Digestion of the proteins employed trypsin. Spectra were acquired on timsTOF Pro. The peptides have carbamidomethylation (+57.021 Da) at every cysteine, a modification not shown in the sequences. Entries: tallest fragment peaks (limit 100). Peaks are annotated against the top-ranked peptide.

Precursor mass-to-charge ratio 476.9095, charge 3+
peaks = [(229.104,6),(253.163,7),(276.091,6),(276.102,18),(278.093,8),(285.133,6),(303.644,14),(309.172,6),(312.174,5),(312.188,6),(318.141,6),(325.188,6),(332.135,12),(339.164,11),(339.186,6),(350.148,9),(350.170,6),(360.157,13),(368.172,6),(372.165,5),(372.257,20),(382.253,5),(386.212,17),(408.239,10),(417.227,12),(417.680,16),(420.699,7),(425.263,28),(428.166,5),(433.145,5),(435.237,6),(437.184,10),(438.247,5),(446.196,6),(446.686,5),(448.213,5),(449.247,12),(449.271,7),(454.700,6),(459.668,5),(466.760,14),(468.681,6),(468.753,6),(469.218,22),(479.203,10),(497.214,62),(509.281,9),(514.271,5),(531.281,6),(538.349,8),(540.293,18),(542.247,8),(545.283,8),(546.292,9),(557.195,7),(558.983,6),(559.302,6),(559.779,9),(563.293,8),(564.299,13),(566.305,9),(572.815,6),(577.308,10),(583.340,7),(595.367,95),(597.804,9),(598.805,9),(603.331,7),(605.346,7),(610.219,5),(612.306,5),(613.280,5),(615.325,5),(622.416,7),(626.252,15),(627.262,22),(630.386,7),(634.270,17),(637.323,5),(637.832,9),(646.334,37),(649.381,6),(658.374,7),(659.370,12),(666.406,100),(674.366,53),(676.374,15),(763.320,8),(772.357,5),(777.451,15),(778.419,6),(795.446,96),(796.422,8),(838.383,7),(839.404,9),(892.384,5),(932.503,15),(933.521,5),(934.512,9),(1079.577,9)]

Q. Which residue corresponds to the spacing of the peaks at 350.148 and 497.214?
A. Between the peaks lies a gap of 147.066, matching phenylalanine (F), for which the residue mass is 147.068.

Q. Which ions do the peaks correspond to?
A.
* 312.174 = y2 +HR
* 425.263 = y3 +I
* 538.349 = y4 +L
* 595.367 = y5 +G
* 666.406 = y6 +A
* 795.446 = y7 +E
* 932.503 = y8 +H
* 466.760 = y8^2
* 1079.577 = y9 +F
* 540.293 = y9^2
* 597.804 = y10^2 +D
* 646.334 = y11^2 +P
* 350.148 = b3 +HPD
* 497.214 = b4 +F
* 634.270 = b5 +H
* 763.320 = b6 +E
* 417.680 = b7^2 +A
* 446.196 = b8^2 +G
* 408.239 = y3-NH3
* 649.381 = y6-NH3
* 325.188 = y6-NH3^2
* 777.451 = y7-H2O
* 778.419 = y7-NH3
* 531.281 = y9-H2O^2
* 637.323 = y11-H2O^2
* 332.135 = b3-H2O
* 479.203 = b4-H2O
* 437.184 = b8-H2O^2
* 469.218 = a4
* 285.133 = internal FH
* 360.157 = internal PDF

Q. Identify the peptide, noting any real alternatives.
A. HPDFHEAGLIHR (almost certain)

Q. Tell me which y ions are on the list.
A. y2, y3, y4, y5, y6, y7, y8, y9, y10 and y11.

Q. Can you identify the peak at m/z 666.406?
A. The signal at m/z 666.406 corresponds to y6, namely the last 6 residues (AGLIHR), charge 1+.

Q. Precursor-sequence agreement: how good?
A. The calculated value is m/z 476.9092, and the resulting error is +0.6 ppm.